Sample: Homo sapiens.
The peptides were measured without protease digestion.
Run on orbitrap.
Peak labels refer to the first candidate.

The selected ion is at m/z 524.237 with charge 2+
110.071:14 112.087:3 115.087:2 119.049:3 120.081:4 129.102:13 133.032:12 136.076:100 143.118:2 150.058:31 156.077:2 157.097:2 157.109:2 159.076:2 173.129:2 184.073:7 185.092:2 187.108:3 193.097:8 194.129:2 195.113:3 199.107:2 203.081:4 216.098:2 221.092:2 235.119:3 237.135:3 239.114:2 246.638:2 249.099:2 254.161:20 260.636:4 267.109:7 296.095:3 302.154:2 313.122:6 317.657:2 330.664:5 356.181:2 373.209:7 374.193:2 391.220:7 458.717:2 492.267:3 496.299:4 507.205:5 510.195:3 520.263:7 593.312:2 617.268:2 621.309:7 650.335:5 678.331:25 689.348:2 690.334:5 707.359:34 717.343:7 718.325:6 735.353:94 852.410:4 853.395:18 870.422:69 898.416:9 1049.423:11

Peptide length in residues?
Its length is 9 residues.

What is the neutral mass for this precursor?
Mass (neutral) 1046.459 Da, computed as (m/z − 1.00728) × 2.

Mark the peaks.
- 110.071: imm(H)
- 112.087: imm(R-NH3)
- 136.076: imm(Y)
- 150.058: y1
- 159.076: int TG
- 193.097: int GY-CO
- 216.098: int TGG
- 221.092: int GY
- 235.119: int PH
- 237.135: b2-NH3
- 239.114: int HE-CO
- 249.099: int HE-H2O
- 254.161: b2
- 260.636: b4^2
- 267.109: int HE
- 302.154: b5-H2O^2
- 313.122: y2
- 330.664: b6-H2O^2
- 373.209: b3-H2O
- 374.193: b3-NH3
- 391.220: b3
- 492.267: a4
- 520.263: b4
- 593.312: a5
- 621.309: b5
- 650.335: a6
- 678.331: b6
- 707.359: a7
- 717.343: b7-H2O
- 718.325: b7-NH3
- 735.353: b7
- 870.422: a8
- 898.416: b8

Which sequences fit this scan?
{"RPHETGGYM": "99%"}